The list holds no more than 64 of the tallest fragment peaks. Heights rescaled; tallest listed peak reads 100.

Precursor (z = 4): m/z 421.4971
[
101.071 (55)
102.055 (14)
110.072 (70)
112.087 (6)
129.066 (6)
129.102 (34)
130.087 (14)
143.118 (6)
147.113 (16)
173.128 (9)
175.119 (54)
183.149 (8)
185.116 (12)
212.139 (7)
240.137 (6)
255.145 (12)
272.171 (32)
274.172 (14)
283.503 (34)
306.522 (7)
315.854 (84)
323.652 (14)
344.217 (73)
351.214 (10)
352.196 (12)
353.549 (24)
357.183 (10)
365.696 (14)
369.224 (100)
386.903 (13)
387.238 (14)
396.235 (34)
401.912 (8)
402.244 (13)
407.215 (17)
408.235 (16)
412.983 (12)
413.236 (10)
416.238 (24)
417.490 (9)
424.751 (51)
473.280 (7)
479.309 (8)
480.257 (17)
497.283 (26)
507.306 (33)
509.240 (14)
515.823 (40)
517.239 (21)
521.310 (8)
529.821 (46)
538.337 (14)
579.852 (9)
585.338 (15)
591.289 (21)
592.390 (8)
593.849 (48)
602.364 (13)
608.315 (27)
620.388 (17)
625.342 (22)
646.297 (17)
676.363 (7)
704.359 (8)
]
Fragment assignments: 175.119 -> y1 +R, 272.171 -> y2 +P, 369.224 -> y3 +P, 185.116 -> y3²⁺, 497.283 -> y4 +Q, 625.342 -> y5 +Q, 424.751 -> b6²⁺, 283.503 -> b6³⁺, 473.280 -> b7²⁺ +P, 315.854 -> b7³⁺, 529.821 -> b8²⁺ +I, 353.549 -> b8³⁺, 593.849 -> b9²⁺ +Q, 396.235 -> b9³⁺, 255.145 -> y2-NH3, 351.214 -> y3-H2O, 352.196 -> y3-NH3, 480.257 -> y4-NH3, 608.315 -> y5-NH3, 416.238 -> b6-NH3²⁺, 521.310 -> b8-NH3²⁺, 585.338 -> b9-NH3²⁺, 101.071 -> imm. Q, 112.087 -> imm. R-NH3
Peptide call: (+57.02)-RRRPPQPIQQPPR
Probability: 0.70
Other candidates: something else, probability 0.30
Observed mass: 1681.959 Da

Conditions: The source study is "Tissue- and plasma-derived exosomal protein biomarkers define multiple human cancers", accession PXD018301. The study covers Homo sapiens and Mus musculus. Exosomes from conditioned media were isolated by sequential centrifugation and 100,000 xg ultracentrifugation; proteins were reduced, alkylated, and digested with LysC/trypsin, desalted on C18, and analysed by nano-LC-MS/MS on Q Exactive instruments. Sample details: strain: 4T1 (breast cancer cell line); material: exosomes from cell culture supernatant; extract: sequential ultracentrifugation, tryptic digest. The peptides come from proteins digested with trypsin. The spectra were recorded with HCD fragmentation.